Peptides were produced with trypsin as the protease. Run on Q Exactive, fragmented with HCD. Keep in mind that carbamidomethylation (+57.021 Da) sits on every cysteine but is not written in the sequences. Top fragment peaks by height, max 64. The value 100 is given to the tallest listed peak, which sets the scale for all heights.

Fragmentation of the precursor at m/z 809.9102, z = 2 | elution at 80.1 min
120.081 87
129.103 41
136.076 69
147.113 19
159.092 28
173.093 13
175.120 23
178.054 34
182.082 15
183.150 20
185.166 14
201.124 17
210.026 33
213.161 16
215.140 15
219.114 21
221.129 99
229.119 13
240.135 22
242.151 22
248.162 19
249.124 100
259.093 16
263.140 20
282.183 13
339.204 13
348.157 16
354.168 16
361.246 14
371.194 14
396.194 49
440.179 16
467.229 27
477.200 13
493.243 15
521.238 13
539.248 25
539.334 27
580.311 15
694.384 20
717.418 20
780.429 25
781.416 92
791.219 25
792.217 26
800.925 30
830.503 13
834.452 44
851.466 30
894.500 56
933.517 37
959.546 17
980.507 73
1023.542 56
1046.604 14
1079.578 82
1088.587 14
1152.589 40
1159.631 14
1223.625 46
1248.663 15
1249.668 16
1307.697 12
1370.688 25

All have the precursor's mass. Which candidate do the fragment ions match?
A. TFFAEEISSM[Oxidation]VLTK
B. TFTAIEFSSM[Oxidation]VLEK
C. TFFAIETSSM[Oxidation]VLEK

The answer is A. Number of matched b and y ions: 13 for A, 3 for B and 8 for C.

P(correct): 0.99
Annotated peaks: 147.11 = y1 +K, 248.16 = y2 +T, 361.25 = y3 +L, 694.38 = y6 +SM[Oxidation]V, 781.42 = y7 +S, 894.50 = y8 +I, 1023.54 = y9 +E, 1152.59 = y10 +E, 1223.63 = y11 +A, 1370.69 = y12 +F, 249.12 = b2 +TF, 396.19 = b3 +F, 467.23 = b4 +A, 129.10 = y1-H2O, 717.42 = y7-CH4SO, 830.50 = y8-CH4SO, 959.55 = y9-CH4SO, 1088.59 = y10-CH4SO, 1159.63 = y11-CH4SO, 221.13 = a2, 348.16 = internal FAE, 477.20 = internal FAEE, 120.08 = Imm-F